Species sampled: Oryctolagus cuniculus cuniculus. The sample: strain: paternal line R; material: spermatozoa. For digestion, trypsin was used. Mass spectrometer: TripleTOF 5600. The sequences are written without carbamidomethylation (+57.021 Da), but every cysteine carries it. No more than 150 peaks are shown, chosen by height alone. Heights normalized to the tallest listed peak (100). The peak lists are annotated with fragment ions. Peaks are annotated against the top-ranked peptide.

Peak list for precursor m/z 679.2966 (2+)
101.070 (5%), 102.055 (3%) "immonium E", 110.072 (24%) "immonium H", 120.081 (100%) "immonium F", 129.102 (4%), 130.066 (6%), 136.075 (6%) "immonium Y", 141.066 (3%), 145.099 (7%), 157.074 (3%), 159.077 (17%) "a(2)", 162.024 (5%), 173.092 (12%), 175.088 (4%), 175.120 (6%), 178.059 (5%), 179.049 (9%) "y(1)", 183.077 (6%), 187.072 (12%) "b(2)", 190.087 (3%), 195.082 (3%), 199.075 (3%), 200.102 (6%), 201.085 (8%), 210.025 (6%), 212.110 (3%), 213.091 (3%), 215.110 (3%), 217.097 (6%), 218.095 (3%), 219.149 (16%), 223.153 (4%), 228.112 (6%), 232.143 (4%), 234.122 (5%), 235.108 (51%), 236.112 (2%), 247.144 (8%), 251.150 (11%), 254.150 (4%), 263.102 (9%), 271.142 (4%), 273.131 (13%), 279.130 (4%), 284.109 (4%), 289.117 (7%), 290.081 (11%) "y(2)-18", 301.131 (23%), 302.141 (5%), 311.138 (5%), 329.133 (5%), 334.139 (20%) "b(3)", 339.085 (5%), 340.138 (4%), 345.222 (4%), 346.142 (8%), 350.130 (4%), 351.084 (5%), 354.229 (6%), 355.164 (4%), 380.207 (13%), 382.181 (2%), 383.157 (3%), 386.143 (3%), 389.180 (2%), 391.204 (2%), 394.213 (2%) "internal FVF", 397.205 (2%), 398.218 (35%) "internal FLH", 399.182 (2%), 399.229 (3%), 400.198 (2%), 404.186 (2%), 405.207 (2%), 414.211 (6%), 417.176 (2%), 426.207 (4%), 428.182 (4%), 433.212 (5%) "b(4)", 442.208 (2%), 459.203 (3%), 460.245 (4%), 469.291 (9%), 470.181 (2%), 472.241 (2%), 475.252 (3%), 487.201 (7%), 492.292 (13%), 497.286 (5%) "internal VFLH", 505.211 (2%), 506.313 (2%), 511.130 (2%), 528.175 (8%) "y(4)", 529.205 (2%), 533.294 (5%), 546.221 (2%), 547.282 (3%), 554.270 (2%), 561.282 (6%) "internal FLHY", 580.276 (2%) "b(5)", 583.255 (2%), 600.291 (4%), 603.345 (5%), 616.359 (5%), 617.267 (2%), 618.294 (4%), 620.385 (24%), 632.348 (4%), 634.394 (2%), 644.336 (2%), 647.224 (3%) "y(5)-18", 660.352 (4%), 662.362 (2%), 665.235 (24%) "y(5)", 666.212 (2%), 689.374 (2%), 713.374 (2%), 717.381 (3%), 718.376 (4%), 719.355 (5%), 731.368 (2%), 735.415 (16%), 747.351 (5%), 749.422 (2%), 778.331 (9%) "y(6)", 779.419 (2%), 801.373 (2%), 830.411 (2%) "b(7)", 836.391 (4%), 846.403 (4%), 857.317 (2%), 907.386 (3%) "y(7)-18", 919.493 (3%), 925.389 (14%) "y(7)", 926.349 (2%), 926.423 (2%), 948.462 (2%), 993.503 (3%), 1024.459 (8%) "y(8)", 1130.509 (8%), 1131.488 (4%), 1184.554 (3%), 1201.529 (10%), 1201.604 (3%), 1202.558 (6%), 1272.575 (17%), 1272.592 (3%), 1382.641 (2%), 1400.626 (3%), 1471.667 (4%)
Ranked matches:
1. DAFVFLHYGEC (99%)
Calculated mass: 1356.5809 Da | Intensity explained: 34% | Bonds covered: 7 of 10 | Protein: Kazal-like domain-containing protein (U3KNW9) | Residues: 96-106 | Taxon: Oryctolagus cuniculus | Order not shown by the fragments: D1-A2, Y8-E10